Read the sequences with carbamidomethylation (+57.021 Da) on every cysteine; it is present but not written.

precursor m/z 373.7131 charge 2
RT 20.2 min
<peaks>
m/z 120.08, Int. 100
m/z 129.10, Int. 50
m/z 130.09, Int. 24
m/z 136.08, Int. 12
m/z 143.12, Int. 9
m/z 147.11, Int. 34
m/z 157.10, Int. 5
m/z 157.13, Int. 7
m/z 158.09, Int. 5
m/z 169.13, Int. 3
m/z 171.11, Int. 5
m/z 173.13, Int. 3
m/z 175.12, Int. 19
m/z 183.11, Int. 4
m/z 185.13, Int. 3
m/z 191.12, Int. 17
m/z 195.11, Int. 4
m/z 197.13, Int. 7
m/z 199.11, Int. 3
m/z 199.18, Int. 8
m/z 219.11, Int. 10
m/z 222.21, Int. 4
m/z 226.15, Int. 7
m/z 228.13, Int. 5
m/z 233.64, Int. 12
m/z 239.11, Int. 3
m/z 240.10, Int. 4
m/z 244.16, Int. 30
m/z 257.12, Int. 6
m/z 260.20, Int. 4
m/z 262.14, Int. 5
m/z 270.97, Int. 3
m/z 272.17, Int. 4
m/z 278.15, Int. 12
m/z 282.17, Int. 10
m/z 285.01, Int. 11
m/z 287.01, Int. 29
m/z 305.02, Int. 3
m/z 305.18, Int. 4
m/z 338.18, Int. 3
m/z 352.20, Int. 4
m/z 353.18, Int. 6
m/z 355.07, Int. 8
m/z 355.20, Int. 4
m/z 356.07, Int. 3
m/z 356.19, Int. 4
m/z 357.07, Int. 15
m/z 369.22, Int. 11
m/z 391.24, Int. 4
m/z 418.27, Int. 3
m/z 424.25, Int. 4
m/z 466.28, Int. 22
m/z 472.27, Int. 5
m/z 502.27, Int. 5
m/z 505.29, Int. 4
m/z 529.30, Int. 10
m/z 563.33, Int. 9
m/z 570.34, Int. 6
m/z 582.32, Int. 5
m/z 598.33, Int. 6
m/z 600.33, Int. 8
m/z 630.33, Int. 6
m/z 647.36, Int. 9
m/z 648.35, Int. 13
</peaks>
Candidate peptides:
* VAQGIMK, 95%
PTMs: none
Molecular formula: C32H59N9O9S
Calculated monoisotopic mass: 745.4156 Da
Explained intensity: 24%
From protein: Kelch repeat and BTB domain-containing protein 4 (Kbtbd4, Q8R179)
Residues: 46-52
Protein's organism: Mus musculus
Observed mass: 745.412 Da
Peak assignments:
<peaks>
m/z 120.08, Int. 100 [unassigned]
m/z 129.10, Int. 50 [y1-H2O]
m/z 130.09, Int. 24 [y1-NH3]
m/z 136.08, Int. 12 [unassigned]
m/z 143.12, Int. 9 [a2]
m/z 147.11, Int. 34 [y1]
m/z 157.10, Int. 5 [unassigned]
m/z 157.13, Int. 7 [unassigned]
m/z 158.09, Int. 5 [unassigned]
m/z 169.13, Int. 3 [unassigned]
m/z 171.11, Int. 5 [b2]
m/z 173.13, Int. 3 [unassigned]
m/z 175.12, Int. 19 [unassigned]
m/z 183.11, Int. 4 [unassigned]
m/z 185.13, Int. 3 [unassigned]
m/z 191.12, Int. 17 [unassigned]
m/z 195.11, Int. 4 [unassigned]
m/z 197.13, Int. 7 [unassigned]
m/z 199.11, Int. 3 [unassigned]
m/z 199.18, Int. 8 [unassigned]
m/z 219.11, Int. 10 [unassigned]
m/z 222.21, Int. 4 [unassigned]
m/z 226.15, Int. 7 [unassigned]
m/z 228.13, Int. 5 [unassigned]
m/z 233.64, Int. 12 [unassigned]
m/z 239.11, Int. 3 [unassigned]
m/z 240.10, Int. 4 [unassigned]
m/z 244.16, Int. 30 [unassigned]
m/z 257.12, Int. 6 [unassigned]
m/z 260.20, Int. 4 [unassigned]
m/z 262.14, Int. 5 [unassigned]
m/z 270.97, Int. 3 [unassigned]
m/z 272.17, Int. 4 [unassigned]
m/z 278.15, Int. 12 [y2]
m/z 282.17, Int. 10 [unassigned]
m/z 285.01, Int. 11 [unassigned]
m/z 287.01, Int. 29 [unassigned]
m/z 305.02, Int. 3 [unassigned]
m/z 305.18, Int. 4 [unassigned]
m/z 338.18, Int. 3 [b4-H2O]
m/z 352.20, Int. 4 [unassigned]
m/z 353.18, Int. 6 [unassigned]
m/z 355.07, Int. 8 [unassigned]
m/z 355.20, Int. 4 [unassigned]
m/z 356.07, Int. 3 [unassigned]
m/z 356.19, Int. 4 [b4]
m/z 357.07, Int. 15 [unassigned]
m/z 369.22, Int. 11 [unassigned]
m/z 391.24, Int. 4 [y3]
m/z 418.27, Int. 3 [unassigned]
m/z 424.25, Int. 4 [unassigned]
m/z 466.28, Int. 22 [unassigned]
m/z 472.27, Int. 5 [unassigned]
m/z 502.27, Int. 5 [unassigned]
m/z 505.29, Int. 4 [unassigned]
m/z 529.30, Int. 10 [unassigned]
m/z 563.33, Int. 9 [unassigned]
m/z 570.34, Int. 6 [unassigned]
m/z 582.32, Int. 5 [unassigned]
m/z 598.33, Int. 6 [unassigned]
m/z 600.33, Int. 8 [unassigned]
m/z 630.33, Int. 6 [y6-NH3]
m/z 647.36, Int. 9 [y6]
m/z 648.35, Int. 13 [unassigned]
</peaks>

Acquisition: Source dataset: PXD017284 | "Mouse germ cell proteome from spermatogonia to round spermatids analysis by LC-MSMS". Biological source: Mus musculus. The sample: material: male germ cells; fraction: fraction 3. The proteins had been digested by trypsin. Acquired on Q Exactive HF with HCD.